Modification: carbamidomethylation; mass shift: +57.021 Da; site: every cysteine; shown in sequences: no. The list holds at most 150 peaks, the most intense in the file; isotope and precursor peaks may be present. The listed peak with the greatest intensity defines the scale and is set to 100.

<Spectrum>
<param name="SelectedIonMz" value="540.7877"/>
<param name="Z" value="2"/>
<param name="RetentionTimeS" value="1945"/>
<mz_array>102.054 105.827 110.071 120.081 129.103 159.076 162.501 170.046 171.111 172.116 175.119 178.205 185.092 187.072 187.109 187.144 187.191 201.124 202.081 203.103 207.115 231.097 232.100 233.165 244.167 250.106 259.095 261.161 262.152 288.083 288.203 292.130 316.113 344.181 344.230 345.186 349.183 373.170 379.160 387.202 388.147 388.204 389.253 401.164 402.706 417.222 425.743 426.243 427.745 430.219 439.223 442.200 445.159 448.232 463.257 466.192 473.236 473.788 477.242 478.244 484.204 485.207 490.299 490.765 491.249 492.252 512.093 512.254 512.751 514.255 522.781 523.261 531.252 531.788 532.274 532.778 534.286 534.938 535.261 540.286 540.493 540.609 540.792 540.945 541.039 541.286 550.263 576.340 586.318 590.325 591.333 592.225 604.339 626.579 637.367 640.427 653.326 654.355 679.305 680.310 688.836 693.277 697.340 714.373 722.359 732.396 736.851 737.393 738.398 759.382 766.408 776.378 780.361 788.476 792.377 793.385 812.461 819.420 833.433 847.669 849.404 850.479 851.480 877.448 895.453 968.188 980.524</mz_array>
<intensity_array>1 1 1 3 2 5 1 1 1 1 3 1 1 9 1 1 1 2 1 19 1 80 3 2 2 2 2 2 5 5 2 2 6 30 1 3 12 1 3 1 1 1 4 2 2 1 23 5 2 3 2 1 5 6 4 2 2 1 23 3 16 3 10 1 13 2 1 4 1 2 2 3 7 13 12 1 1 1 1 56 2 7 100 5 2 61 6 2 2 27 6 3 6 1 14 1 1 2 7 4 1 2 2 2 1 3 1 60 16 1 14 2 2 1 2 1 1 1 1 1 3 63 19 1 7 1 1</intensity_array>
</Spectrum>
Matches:
1. TEIFLQSSR	almost certain
Molecular formula: C47H77N13O16 | Theoretical neutral mass: 1079.5611 Da | Mass error: -0.3 ppm | Precursor neutral mass: 1079.561 Da
Annotation:
102.054 immonium E
120.081 immonium F
175.119 y1
203.103 a2
231.097 b2
232.100 b2 iso1
233.165 int IF-28
261.161 int IF
262.152 y2
344.181 b3
345.186 b3 iso1
349.183 y3
425.743 y7^2+
426.243 y7^2+ iso1
463.257 a4
473.236 b4-18
477.242 y4
478.244 y4 iso1
491.249 b4
492.252 b4 iso1
531.788 parent-18^2+
532.274 parent-17^2+
532.778 parent-17^2+ iso1
540.792 parent^2+
576.340 a5
586.318 b5-18
590.325 y5
591.333 y5 iso1
604.339 b5
732.396 b6
737.393 y6
738.398 y6 iso1
819.420 b7
850.479 y7
851.480 y7 iso1

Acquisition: Sample conditions: run type: standard. Ions fragmented via HCD. The peptides are synthetic standards.